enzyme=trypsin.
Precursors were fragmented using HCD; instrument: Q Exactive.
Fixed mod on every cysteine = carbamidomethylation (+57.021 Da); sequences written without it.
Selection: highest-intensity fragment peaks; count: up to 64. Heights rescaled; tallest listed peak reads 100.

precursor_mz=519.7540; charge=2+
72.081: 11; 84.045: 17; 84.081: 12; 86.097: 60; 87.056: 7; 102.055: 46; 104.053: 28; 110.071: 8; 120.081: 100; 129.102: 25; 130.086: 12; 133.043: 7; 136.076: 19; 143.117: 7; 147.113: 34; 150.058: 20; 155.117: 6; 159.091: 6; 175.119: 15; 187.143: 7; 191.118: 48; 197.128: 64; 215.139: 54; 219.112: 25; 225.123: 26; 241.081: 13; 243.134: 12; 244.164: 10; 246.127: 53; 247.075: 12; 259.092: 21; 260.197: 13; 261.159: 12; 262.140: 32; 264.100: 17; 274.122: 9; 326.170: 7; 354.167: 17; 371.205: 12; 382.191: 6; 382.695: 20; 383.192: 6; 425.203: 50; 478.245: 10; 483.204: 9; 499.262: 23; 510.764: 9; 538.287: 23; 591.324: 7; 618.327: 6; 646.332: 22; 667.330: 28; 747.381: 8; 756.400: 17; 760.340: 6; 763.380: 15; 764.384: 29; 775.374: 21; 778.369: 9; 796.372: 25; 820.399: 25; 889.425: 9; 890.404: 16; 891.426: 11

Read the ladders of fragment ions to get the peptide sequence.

Precursor m/z = 519.7540, charge = 2+, neutral mass = 1037.493 Da.

y series, reading in from the C-terminus, initial value water plus a proton (19.018):
y1 147.113: +128.095 = K
y2 262.140: +115.027 = D
y3 425.203: +163.063 = Y
y4 538.287: +113.084 = L/I
y5 667.330: +129.043 = E
y6 796.372: +129.042 = E
Remainder from the last y ion to MH+: 242.13 = perhaps E + L/I, or K + N (order unknown)

Result: [gap 242.13]EELYDK, incomplete where a mass is shown. L is written for L/I.

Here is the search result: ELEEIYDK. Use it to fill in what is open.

EL accounts for the 242.13 gap (calc. 242.127).
Its calculated mass is 1037.492 Da, and the precursor gives 1037.493.

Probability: 0.99
Annotation:
immonium L/I	86.097
a(2)	215.139
y(3)	425.203
a(1)	102.055
y(1)	147.113
y(2)	262.140
y(5)	667.330
b(2)-H2O	225.123
y(1)-H2O	129.102
y(6)	796.372
y(4)	538.287
immonium Y	136.076
immonium E-H2O	84.045
b(3)-H2O	354.167
immonium K-NH3	84.081
b(2)	243.134
y(1)-NH3	130.086
y(6)-H2O	778.369
b(4)-H2O	483.204
Likely also present: RVDQFENM (2+), giving y(1) 150.058, y(2) 264.100, b(3) 371.205, b(4) 499.262, b(5) 646.332, b(6) 775.374